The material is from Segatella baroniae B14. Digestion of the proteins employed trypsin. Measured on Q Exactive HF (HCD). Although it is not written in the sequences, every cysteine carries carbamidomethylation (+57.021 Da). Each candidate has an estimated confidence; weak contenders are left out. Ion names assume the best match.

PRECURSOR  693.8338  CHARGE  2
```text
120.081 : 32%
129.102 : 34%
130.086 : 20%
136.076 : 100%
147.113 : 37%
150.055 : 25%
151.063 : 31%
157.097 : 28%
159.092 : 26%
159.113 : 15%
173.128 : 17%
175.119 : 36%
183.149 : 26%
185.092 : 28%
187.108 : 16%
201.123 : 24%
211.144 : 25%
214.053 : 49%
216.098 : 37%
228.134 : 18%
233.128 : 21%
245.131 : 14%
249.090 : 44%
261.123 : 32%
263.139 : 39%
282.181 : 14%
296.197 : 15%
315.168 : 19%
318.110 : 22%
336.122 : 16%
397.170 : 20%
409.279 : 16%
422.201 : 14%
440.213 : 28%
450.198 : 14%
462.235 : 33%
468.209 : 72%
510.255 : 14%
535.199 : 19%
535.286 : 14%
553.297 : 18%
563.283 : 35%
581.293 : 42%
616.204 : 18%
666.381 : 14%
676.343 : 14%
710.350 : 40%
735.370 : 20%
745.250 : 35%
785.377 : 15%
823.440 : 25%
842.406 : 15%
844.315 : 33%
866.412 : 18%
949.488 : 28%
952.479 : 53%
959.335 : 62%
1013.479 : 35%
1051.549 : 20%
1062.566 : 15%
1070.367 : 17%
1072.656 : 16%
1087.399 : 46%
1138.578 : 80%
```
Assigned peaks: {"1138.578": "y9+", "952.479": "y7+", "249.090": "b2+", "710.350": "y5+", "147.113": "y1+", "563.283": "y4+", "129.102": "y1-H2O+", "462.235": "y3+", "120.081": "Imm-F", "185.092": "b2-CH4SO+", "159.092": "Imm-W", "823.440": "y6+", "318.110": "b3-H2O+", "130.086": "y1-NH3+", "1051.549": "y8+", "336.122": "b3+"}
Rank 1: TM(ox)SVELFTWEK 0.99
Modified residues: oxidation on M2 | Molecular formula: C63H95N13O20S | Theoretical neutral mass: 1385.6537 Da | From protein: S-adenosylmethionine synthase (metK, D8DT36) | Protein positions: 395-405 | Observed mass: 1385.653 Da | Residues the ladder does not order: T1-M2, W9-E10